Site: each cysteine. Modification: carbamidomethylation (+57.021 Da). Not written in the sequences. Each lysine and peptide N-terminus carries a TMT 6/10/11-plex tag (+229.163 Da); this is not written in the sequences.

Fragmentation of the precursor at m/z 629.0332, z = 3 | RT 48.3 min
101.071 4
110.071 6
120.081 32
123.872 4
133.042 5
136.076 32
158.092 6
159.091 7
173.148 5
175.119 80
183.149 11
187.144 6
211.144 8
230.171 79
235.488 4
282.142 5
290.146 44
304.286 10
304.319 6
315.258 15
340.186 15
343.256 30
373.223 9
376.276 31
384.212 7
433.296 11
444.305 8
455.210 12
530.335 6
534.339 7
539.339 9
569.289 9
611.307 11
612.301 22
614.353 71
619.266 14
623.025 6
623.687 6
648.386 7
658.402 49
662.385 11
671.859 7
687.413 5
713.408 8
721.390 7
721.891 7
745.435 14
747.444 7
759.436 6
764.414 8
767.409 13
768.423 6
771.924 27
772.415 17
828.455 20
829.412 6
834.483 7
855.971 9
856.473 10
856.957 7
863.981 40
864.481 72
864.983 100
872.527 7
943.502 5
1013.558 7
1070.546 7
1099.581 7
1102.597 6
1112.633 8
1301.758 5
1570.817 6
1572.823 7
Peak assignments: no assignments
Putative peptide: no peptide assigned
Neutral mass: 1884.078 Da

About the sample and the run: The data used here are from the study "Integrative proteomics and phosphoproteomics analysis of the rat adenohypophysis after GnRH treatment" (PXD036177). The analysed material came from Rattus norvegicus. Sample details: material: adenohypophysis; multiplexed conditions: negative control and GnRH (gonadorelin) treated. The protein sample was treated with trypsin for digestion. Tandem mass spectra were obtained on Q Exactive HF by means of HCD fragmentation.